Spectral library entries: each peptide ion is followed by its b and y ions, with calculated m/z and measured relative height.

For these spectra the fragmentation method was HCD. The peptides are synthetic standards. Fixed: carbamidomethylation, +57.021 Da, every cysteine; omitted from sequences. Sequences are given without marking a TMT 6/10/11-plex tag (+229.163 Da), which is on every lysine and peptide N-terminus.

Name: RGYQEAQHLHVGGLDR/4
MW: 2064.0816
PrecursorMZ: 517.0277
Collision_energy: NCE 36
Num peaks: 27
175.119 200 y1
377.204 190 y7++
400.542 90 b8+++
432.232 60 b5++
433.746 30 y8++
438.237 20 b9+++
460.251 40 y4
467.751 70 b6++
483.923 80 b10+++
502.275 20 y9++
516.946 30 b11+++
517.273 999 y5
531.780 589 b7++
554.960 20 b13+++
600.310 589 b8++
601.823 20 y11++
606.356 10 b3
616.341 440 y6
630.997 40 b15+++
656.852 210 b9++
725.381 20 b10++
753.400 230 y7
863.457 20 b5
866.484 30 y8
934.494 40 b6
1062.553 230 b7
1199.612 10 b8

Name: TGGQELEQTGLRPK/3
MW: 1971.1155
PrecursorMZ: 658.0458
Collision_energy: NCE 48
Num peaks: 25
237.168 40 y2++
331.218 200 b1
376.276 270 y1
388.239 130 b2
400.271 30 y5++
445.261 240 b3
450.795 20 y6++
473.328 999 y2
514.824 60 y7++
573.319 370 b4
579.346 10 y8++
629.430 10 y3
635.888 20 y9++
702.362 519 b5
742.514 10 y4
799.535 40 y5
815.446 120 b6
900.583 40 y6
944.489 100 b7
1028.641 50 y7
1072.547 20 b8
1157.684 60 y8
1173.595 10 b9
1270.768 40 y9
1399.811 20 y10

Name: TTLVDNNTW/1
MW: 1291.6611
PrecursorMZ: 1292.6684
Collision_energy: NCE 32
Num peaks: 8
331.218 140 b1
432.266 370 b2
545.350 679 b3
644.418 579 b4
759.445 999 b5
873.488 280 b6
987.531 280 b7
1088.578 160 b8

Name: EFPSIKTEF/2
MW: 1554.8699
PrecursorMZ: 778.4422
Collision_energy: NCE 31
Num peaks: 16
359.213 619 b1
506.281 589 b2
525.805 60 y7++
580.858 280 b6++
599.339 50 y8++
603.334 100 b3
631.381 220 b7++
690.366 100 b4
695.903 969 b8++
753.434 260 y4
803.450 140 b5
866.518 80 y5
953.551 120 y6
1050.603 999 y7
1197.672 500 y8
1261.756 40 b7

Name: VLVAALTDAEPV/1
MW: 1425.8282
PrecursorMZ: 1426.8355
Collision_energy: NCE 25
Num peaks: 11
329.239 20 b1
442.323 30 b2
541.391 90 b3
612.428 100 b4
683.465 140 b5
796.549 220 b6
897.597 140 b7
1012.624 250 b8
1083.661 220 b9
1212.704 999 b10
1309.756 20 b11

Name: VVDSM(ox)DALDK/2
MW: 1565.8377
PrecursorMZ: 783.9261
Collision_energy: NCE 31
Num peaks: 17
329.239 500 b1
376.276 999 y1
428.307 278 b2
491.303 166 y2
543.334 833 b3
604.387 111 y3
630.366 55 b4
675.424 555 y4
777.401 55 b5
790.451 111 y5
892.428 278 b6
963.465 55 b7
1024.518 278 y7
1076.550 55 b8
1139.545 111 y8
1191.576 278 b9
1238.614 166 y9

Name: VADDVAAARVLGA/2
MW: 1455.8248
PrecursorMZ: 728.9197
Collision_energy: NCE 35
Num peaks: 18
260.160 71 y3
329.239 999 b1
400.276 285 b2
515.303 785 b3
549.809 571 b9++
586.367 71 y6
599.343 143 b10++
630.330 928 b4
655.885 143 b11++
657.404 143 y7
684.396 143 b12++
728.441 642 y8
800.435 357 b6
827.510 714 y9
871.472 214 b7
942.537 571 y10
1057.564 143 y11
1128.601 428 y12

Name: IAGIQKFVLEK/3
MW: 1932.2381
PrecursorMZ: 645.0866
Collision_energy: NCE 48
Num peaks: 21
343.254 999 b1
376.276 739 y1
414.291 500 b2
471.313 689 b3
505.318 370 y2
535.360 210 b6++
584.397 310 b4
608.895 180 b7++
611.402 30 y6++
618.402 390 y3
658.429 80 b8++
675.431 40 y7++
712.456 230 b5
714.971 20 b9++
717.471 180 y4
760.484 30 y9++
779.492 10 b10++
796.003 40 y10++
864.539 180 y5
1069.713 20 b6
1216.782 10 b7